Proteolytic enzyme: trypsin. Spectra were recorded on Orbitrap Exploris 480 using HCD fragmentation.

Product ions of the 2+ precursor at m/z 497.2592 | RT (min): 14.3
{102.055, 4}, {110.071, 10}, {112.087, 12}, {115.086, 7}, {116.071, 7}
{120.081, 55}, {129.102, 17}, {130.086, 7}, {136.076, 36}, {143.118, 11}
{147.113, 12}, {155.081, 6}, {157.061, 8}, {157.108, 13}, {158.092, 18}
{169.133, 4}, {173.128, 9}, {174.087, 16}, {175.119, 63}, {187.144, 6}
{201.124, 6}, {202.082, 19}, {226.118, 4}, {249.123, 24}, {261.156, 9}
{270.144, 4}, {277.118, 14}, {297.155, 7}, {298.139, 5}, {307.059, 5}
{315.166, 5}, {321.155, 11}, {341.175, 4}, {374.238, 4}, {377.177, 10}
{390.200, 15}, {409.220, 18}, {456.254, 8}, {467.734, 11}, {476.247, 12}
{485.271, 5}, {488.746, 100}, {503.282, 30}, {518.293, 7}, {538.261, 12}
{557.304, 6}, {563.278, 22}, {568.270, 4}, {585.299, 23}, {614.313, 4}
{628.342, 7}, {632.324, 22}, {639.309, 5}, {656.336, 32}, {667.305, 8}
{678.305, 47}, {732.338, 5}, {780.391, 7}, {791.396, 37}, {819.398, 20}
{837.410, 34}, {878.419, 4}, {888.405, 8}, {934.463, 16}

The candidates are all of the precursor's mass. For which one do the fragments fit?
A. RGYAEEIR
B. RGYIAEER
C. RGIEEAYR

RGIEEAYR (C).

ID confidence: almost certain, 99%
Assignments: [(488.75, "precursor-NH3²⁺"), (175.12, "y1"), (136.08, "imm. Y"), (837.41, "y7"), (656.34, "b6"), (585.30, "b5"), (819.40, "b7"), (158.09, "y1-NH3"), (409.22, "y3"), (157.11, "y1-H2O"), (538.26, "y4"), (112.09, "imm. R-NH3"), (321.16, "y2-NH3"), (456.25, "b4"), (667.31, "y5"), (628.34, "a6"), (780.39, "y6"), (557.30, "a5"), (639.31, "b6-NH3"), (568.27, "b5-NH3"), (102.06, "imm. E")]
Another precursor seems to contribute: NSLDSVSDR (2+, m/z 496.73): b2 202.08, b3 315.17, y3 377.18, y4 476.25, y5 563.28, y6 678.31, y8 878.42